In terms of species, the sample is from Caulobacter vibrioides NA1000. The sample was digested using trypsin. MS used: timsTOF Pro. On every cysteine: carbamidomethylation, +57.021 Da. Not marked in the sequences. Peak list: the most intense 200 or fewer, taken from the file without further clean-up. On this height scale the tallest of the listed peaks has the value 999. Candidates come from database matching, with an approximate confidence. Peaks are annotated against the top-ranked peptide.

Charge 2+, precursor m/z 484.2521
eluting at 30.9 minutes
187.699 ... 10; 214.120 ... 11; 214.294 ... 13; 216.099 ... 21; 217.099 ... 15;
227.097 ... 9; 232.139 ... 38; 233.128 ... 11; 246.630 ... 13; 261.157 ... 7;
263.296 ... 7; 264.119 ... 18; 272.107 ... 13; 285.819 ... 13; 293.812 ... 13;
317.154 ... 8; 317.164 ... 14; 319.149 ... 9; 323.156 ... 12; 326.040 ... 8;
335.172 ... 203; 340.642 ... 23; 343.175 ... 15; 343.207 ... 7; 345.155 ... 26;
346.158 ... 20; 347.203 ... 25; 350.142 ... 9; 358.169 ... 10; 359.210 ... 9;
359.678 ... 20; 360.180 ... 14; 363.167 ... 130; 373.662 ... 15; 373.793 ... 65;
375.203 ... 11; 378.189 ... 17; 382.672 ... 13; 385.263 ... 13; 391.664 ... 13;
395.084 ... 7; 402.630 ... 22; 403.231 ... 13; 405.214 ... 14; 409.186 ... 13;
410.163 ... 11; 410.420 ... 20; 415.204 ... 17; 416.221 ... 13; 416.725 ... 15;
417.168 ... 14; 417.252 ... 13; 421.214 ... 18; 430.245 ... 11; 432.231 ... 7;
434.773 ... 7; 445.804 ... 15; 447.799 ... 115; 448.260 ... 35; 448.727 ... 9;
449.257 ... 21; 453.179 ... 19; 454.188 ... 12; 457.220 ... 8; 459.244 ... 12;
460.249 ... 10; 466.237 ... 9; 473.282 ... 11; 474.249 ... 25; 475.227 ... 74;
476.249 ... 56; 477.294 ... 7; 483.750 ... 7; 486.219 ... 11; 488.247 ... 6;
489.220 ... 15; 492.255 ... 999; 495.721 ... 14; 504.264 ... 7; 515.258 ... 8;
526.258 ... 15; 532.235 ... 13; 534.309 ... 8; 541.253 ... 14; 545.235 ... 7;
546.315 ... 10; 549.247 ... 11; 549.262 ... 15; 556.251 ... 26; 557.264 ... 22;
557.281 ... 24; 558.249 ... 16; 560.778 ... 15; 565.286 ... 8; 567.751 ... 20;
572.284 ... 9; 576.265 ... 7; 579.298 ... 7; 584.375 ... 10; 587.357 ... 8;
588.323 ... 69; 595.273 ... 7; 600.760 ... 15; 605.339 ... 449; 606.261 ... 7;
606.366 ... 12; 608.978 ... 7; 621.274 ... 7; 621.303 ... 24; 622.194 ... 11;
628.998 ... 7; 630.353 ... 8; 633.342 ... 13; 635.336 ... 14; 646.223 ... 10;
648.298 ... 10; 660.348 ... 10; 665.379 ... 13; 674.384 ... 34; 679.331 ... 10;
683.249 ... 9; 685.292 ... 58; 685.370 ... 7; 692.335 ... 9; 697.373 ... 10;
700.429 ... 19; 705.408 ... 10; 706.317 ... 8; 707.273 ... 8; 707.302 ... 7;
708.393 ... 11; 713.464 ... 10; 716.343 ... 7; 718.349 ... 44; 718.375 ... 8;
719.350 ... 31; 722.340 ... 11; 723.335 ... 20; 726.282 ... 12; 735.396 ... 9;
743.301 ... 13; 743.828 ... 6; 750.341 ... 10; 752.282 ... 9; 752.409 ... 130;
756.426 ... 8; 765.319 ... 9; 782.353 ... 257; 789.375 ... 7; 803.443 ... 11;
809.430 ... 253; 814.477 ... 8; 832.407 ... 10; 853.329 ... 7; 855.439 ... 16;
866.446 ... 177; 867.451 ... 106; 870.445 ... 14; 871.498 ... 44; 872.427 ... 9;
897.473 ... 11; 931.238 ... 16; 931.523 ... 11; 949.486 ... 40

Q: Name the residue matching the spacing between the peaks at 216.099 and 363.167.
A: A residue mass of 147.068, that of phenylalanine (F), matches the observed gap of 147.068.

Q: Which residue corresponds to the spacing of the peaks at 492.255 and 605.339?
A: Measured gap 113.084 versus residue mass 113.084: a match to leucine or isoleucine (L/I).

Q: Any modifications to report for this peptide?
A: No, none.

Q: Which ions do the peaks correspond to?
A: 216.099 -> b3, 232.139 -> y2, 246.630 -> y4^2, 261.157 -> int. FL, 335.172 -> a4, 345.155 -> b4-H2O, 363.167 -> b4, 375.203 -> int. GGFL, 405.214 -> y7^2, 475.227 -> y4-NH3, 476.249 -> b5, 492.255 -> y4, 588.323 -> y5-NH3, 605.339 -> y5, 718.349 -> b7-H2O, 719.350 -> b7-H2O isotope, 752.409 -> y6, 809.430 -> y7, 866.446 -> y8, 867.451 -> y8 isotope

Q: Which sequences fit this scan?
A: TGGFLPYGR (near certain)

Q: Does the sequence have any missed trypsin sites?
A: The peptide contains none.

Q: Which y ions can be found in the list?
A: y2, y4, y5, y6, y7 and y8.

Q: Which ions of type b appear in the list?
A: b3, b4 and b5.

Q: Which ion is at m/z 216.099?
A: That peak, m/z 216.099, is b3: the first 3 residues (TGG), charge 1+.